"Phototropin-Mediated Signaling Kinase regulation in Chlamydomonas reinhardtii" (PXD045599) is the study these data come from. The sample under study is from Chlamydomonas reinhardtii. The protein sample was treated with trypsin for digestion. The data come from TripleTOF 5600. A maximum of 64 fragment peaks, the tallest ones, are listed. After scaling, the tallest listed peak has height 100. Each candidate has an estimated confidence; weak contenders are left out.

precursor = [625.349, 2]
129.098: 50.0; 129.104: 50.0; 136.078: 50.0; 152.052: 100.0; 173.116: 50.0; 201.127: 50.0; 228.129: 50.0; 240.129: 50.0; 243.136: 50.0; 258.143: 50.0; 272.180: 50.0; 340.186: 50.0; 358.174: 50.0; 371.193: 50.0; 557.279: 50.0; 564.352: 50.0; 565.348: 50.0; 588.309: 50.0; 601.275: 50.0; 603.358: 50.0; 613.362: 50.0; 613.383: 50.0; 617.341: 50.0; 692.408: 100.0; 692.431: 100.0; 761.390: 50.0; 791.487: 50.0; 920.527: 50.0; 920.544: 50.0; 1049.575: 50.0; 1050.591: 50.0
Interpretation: SLEEVQYLLR (99%)
Mods: none
Elemental formula: C56H92N14O18
Calculated monoisotopic mass: 1248.6714 Da
Explained intensity: 24%
Bonds covered: 5 of 9
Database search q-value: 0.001
Protein match: Peptidyl-prolyl cis-trans isomerase CYP38-like PsbQ-like domain-containing protein (CHLRE_06g303300v5, A8INE5)
Position in protein: 92-101
Organism: Chlamydomonas reinhardtii
Observed mass: 1248.683 Da
Ion assignments:
  136.078 immonium Y
  201.127 b2
  564.352 y4
  692.408 y5
  791.487 y6
  920.527 y7
  1049.575 y8